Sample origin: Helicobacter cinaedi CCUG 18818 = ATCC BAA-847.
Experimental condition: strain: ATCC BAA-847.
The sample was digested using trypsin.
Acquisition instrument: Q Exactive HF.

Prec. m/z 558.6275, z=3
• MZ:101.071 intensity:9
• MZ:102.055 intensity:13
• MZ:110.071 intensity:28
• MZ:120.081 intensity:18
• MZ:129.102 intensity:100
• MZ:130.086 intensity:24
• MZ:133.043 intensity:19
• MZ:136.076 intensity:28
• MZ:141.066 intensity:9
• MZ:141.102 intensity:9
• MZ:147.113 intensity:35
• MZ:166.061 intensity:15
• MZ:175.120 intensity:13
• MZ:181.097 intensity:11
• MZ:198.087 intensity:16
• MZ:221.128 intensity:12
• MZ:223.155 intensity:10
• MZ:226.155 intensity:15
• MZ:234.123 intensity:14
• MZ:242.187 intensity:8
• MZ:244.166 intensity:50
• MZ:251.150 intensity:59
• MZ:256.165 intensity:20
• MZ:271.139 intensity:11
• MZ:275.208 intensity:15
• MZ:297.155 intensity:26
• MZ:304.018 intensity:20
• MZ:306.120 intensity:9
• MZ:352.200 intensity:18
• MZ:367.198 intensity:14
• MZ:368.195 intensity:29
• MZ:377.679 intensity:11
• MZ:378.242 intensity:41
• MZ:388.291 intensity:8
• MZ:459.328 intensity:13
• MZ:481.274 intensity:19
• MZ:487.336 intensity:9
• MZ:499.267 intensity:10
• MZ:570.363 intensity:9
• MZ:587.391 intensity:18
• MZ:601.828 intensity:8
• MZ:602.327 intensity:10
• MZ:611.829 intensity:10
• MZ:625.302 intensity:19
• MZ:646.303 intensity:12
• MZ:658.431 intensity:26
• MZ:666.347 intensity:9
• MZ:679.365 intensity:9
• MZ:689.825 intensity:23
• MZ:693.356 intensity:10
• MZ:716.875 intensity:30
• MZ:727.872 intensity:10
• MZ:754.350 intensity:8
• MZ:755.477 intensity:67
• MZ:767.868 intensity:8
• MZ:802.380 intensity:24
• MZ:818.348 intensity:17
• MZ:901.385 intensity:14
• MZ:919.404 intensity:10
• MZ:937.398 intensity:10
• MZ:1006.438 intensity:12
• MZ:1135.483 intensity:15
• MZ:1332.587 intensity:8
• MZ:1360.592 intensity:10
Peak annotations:
ion	m/z
y1	147.11
y2	275.21
y3	388.29
y4	459.33
y5	587.39
y6	658.43
y7	755.48
y7 2+	378.24
b2	251.15
b3	352.20
b4	499.27
b5	646.30
b7	818.35
b8	919.40
y1-H2O	129.10
y1-NH3	130.09
y5-NH3	570.36
b7-CH4SO	754.35
b8-H2O	901.39
a2	223.16
internal AQA	271.14
internal PAQ	297.16
internal PAQA	368.20
internal PAQAL	481.27
immonium Q	101.07
immonium H	110.07
immonium F	120.08
Top candidate: LHTFM[Oxidation]GDTPAQALKK
Probability correct: 99%
Modifications: oxidation on M5
Elemental formula: C74H120N20O22S
Matched intensity: 55%
Backbone bonds with an ion: 12 of 14
Protein match: Flagellar biosynthesis protein FlhF (flhF, A0AAI8QG44)
Protein positions: 5-19
Precursor neutral mass: 1672.861 Da